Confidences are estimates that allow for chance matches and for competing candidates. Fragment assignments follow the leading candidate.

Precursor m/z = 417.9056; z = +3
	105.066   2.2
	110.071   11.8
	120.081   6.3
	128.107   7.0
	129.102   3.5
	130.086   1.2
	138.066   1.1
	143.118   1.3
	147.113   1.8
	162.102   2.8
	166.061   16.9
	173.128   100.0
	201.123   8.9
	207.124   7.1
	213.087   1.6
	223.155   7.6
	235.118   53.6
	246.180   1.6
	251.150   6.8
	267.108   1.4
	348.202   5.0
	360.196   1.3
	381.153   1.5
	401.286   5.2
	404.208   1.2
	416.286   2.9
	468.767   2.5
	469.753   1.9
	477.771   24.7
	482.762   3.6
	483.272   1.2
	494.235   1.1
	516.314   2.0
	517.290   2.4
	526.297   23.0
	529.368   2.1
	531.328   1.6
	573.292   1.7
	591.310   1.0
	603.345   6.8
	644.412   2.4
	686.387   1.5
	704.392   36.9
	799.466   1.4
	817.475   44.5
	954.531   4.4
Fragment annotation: y(3) +RLL 401.29; y(4) +D 516.31; y(5) +S 603.35; y(6) +T 704.39; y(7) +I 817.48; y(8) +H 954.53; y(8)^2 477.77; y(9)^2 +P 526.30; b(2) +SI 201.12; y(6)-H2O 686.39; y(7)-H2O 799.47; y(8)-H2O^2 468.77; y(9)-H2O^2 517.29; a(2) 173.13; internal PH-CO 207.12; internal HI-CO 223.16; internal PH 235.12; internal HI 251.15; internal IPH 348.20; H immonium 110.07
Leading candidate: SIPHITSDRLL
ID confidence: firm
PTMs: none
Molecular formula: C55H94N16O17
Monoisotopic mass: 1250.6983 Da
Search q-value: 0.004
From protein: Dihydropyrimidinase-related protein 1 (CRMP1, Q14194)
Residues: 8-18

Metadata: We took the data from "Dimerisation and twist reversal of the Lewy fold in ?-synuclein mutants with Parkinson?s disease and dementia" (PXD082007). Sample source (organism): Homo sapiens. The sample: material: brain; extract: sarkosyl-insoluble fraction; method: label-free LC-MS/MS, Q Exactive Plus. Proteolysis: trypsin. MS2 fragmentation method: HCD.